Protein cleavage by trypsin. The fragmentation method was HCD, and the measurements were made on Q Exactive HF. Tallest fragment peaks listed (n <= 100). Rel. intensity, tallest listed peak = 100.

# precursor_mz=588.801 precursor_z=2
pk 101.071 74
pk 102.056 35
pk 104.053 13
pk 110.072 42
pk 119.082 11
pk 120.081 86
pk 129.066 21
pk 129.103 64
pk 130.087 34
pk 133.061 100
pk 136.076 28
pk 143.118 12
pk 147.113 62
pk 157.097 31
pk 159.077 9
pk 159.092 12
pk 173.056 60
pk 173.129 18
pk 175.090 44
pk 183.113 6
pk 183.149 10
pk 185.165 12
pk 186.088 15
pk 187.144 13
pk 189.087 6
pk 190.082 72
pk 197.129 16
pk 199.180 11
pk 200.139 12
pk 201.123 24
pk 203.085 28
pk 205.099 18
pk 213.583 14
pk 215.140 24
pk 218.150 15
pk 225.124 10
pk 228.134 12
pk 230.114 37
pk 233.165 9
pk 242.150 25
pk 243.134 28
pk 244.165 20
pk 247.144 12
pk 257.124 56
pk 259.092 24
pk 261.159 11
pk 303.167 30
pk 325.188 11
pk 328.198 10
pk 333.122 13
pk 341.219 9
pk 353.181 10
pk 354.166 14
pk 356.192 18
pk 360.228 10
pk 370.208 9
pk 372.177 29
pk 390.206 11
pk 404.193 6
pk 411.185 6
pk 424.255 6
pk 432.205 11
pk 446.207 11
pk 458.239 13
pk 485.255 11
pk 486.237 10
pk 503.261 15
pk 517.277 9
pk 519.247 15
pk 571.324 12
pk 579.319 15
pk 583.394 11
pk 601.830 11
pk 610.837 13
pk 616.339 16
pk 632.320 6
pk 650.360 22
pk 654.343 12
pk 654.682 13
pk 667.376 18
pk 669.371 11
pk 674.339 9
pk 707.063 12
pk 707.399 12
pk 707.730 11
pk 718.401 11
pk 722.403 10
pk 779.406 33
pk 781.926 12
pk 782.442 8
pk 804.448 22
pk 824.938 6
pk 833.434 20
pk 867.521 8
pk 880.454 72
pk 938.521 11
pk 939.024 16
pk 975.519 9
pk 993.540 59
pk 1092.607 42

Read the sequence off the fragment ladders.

The precursor's neutral mass is 1175.587 Da, given m/z 588.801 and charge 2+.

y-ion series, C-terminus onward, starting at 19.018 (water plus a proton):
y1 133.061: +114.043 = N
y2 190.082: +57.021 = G
y3 303.167: +113.085 = L/I
y4 432.205: +129.038 = E
y6 674.339: +242.134 = a gap (could be E + L/I, or K + N, in either order)
From the final y ion to the whole peptide (MH+): 502.26 = residues not identified by this step

Stepping through the b ions from the N-terminus, beginning from a proton (1.007):
b(n) 129.066: +128.059 = a gap (could be Q, or A + G, in either order)
b(n) 257.124: +128.058 = Q
b(n) 356.192: +99.068 = V
b(n) 503.261: +147.069 = F
b(n) 616.339: +113.078 = L/I

From b 616.339, y 432.205 and the neutral mass: 129.06 = E

Together the steps give <128.059>QVFLEELGN, with each open stretch written as its mass. L stands for leucine or isoleucine, which have the same mass.

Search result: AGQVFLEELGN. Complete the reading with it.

128.059 Da is AG, whose residues add up to 128.059.
The peptide's calculated mass is 1175.582 Da.

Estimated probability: 99%
Ion assignments:
101.071  a2
102.056  immonium E
120.081  immonium F
129.066  b2
133.061  y1
173.056  y2-NH3
190.082  y2
257.124  b3
303.167  y3
328.198  a4
354.166  int LEE-H2O
356.192  b4
360.228  int VFL
372.177  int LEE
432.205  y4
485.255  b5-H2O
486.237  b5-NH3
503.261  b5
519.247  int FLEE
616.339  b6
674.339  y6